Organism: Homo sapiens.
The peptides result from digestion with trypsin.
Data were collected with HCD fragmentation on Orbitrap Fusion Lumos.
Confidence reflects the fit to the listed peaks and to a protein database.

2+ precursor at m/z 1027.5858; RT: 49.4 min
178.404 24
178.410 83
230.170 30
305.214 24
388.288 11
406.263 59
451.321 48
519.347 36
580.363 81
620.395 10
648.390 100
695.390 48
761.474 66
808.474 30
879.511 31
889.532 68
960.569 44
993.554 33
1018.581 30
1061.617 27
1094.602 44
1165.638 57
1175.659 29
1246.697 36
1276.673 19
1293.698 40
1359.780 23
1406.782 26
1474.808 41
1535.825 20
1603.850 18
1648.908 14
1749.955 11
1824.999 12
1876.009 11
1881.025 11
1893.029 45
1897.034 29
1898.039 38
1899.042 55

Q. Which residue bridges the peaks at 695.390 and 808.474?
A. They sit 113.084 apart, and that matches leucine or isoleucine (L/I) (residue mass 113.084).

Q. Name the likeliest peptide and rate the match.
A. [+304.2071]-TIEIQATNALDEK[+304.2071]
ID confidence: firm

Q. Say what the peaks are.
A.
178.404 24 ?
178.410 83 ?
230.170 30 ?
305.214 24 whole tag
388.288 11 ?
406.263 59 b(1)+
451.321 48 y(1)+
519.347 36 b(2)+
580.363 81 y(2)+
620.395 10 a(3)+
648.390 100 b(3)+
695.390 48 y(3)+
761.474 66 b(4)+
808.474 30 y(4)+
879.511 31 y(5)+
889.532 68 b(5)+
960.569 44 b(6)+
993.554 33 y(6)+
1018.581 30 prec-H2O++
1061.617 27 b(7)+
1094.602 44 y(7)+
1165.638 57 y(8)+
1175.659 29 b(8)+
1246.697 36 b(9)+
1276.673 19 y(9)-NH3+
1293.698 40 y(9)+
1359.780 23 b(10)+
1406.782 26 y(10)+
1474.808 41 b(11)+
1535.825 20 y(11)+
1603.850 18 b(12)+
1648.908 14 y(12)+
1749.955 11 ?
1824.999 12 ?
1876.009 11 ?
1881.025 11 ?
1893.029 45 ?
1897.034 29 ?
1898.039 38 ?
1899.042 55 ?

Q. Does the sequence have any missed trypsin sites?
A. Zero.

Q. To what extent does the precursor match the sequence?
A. m/z calculated: 1027.5849. Resulting error: +0.9 ppm.

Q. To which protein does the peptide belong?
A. Leucine zipper transcription factor-like protein 1 (LZTFL1, Q9NQ48), residues 170 to 182.

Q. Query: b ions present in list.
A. b1, b2, b3, b4, b5, b6, b7, b8, b9, b10, b11 and b12.